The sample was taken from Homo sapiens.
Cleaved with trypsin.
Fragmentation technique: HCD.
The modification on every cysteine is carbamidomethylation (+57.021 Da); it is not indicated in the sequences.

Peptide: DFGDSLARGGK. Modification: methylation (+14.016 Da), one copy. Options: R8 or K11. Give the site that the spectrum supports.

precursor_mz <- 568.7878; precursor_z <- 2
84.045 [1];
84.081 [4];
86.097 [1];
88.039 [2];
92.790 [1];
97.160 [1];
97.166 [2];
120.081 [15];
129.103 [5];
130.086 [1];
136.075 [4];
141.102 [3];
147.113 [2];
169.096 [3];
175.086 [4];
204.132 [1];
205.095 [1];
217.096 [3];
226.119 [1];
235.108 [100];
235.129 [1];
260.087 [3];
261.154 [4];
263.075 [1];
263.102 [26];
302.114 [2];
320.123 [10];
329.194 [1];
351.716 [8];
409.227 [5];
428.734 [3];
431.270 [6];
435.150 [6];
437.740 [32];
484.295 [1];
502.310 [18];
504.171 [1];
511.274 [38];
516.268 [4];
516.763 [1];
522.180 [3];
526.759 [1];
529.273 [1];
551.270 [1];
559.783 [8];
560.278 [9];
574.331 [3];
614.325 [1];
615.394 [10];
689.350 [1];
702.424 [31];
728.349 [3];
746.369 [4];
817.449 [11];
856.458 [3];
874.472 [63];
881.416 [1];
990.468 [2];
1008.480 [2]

The peptide is DFGDSLAR(+14.02)GGK, with the modification on R8. Ion(s) y1 at 147.113, y3 at 261.154 and b10 at 990.468: match for R8, no match for K11.

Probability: 0.99
Fragment assignments: 84.08 -> imm(K-NH3), 86.10 -> imm(L/I), 88.04 -> a1, 120.08 -> imm(F), 129.10 -> y1-H2O, 130.09 -> y1-NH3, 147.11 -> y1, 204.13 -> y2, 205.10 -> internal FG, 235.11 -> a2, 260.09 -> internal GDS, 261.15 -> y3, 263.10 -> b2, 302.11 -> b3-H2O, 320.12 -> b3, 351.72 -> y7^2, 409.23 -> y8^2, 428.73 -> y9-H2O^2, 431.27 -> y4, 435.15 -> b4, 437.74 -> y9^2, 502.31 -> y5, 504.17 -> b5-H2O, 511.27 -> y10^2, 522.18 -> b5, 559.78 -> precursor-H2O^2, 560.28 -> precursor-NH3^2, 615.39 -> y6, 702.42 -> y7, 817.45 -> y8, 856.46 -> y9-H2O, 874.47 -> y9, 990.47 -> b10